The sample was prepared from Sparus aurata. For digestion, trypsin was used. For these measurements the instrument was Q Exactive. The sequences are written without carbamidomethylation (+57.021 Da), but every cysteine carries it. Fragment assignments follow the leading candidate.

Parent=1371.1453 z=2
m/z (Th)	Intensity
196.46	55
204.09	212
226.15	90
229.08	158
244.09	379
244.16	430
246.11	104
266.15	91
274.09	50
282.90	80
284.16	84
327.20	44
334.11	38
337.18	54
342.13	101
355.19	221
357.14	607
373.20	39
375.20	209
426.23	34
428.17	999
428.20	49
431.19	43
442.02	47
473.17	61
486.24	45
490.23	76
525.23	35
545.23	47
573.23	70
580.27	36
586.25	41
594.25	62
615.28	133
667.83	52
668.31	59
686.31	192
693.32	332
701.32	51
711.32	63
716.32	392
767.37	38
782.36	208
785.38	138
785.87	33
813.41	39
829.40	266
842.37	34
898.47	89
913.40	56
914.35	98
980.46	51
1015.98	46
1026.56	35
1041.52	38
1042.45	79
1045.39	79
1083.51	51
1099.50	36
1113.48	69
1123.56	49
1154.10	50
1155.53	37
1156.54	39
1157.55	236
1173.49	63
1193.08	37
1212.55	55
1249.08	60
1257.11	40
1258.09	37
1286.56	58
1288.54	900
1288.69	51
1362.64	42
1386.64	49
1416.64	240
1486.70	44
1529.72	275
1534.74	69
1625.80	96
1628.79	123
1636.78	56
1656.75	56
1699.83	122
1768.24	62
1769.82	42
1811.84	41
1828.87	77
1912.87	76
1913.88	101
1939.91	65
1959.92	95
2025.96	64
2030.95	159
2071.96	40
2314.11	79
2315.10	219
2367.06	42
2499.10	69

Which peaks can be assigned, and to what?
244.16 (y2 +PK), 375.20 (y3 +M), 490.23 (y4 +D), 716.32 (y6 +PE), 829.40 (y7 +L), 1288.54 (y11), 1416.64 (y12 +K), 1529.72 (y13 +L), 1628.79 (y14 +V), 1699.83 (y15 +A), 1828.87 (y16 +E), 1959.92 (y17 +M), 980.46 (y17²⁺), 2030.95 (y18 +A), 1015.98 (y18²⁺), 2314.11 (y21 +PSV), 1157.55 (y21²⁺), 1193.08 (y22²⁺ +A), 1257.11 (y23²⁺ +Q), 229.08 (b2 +[+42.0106]-AD), 357.14 (b3 +Q), 428.17 (b4 +A), 525.23 (b5 +P), 711.32 (b7 +SV), 782.36 (b8 +A), 913.40 (b9 +M), 1042.45 (b10 +E), 1113.48 (b11 +A), 1212.55 (b12 +V), 1912.87 (b18), 2025.96 (b19 +L), 2367.06 (b22 +PED), 226.15 (y2-H2O), 1173.49 (y10-H2O), 1811.84 (y16-NH3), 594.25 (b6-H2O), 693.32 (b7-H2O), 767.37 (b15-NH3²⁺), 1362.64 (precursor-NH3²⁺), 244.09 (internal DQ), 266.15 (internal PSV-H2O), 284.16 (internal PSV), 342.13 (internal PED), 355.19 (internal APSV), 431.19 (internal VAME), 473.17 (internal PEDM), 486.24 (internal PSVAM), 573.23 (internal PSCDL), 615.28 (internal PSVAME), 1913.88 (b18 isotope)

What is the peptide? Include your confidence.
1. [+42.0106]-ADQAPSVAMEAVLKPSCDLPEDMPK | 99%

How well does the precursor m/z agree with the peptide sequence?
Calculated m/z: 1371.1452; error: +0.1 ppm.

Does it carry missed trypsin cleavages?
Missed sites: 0.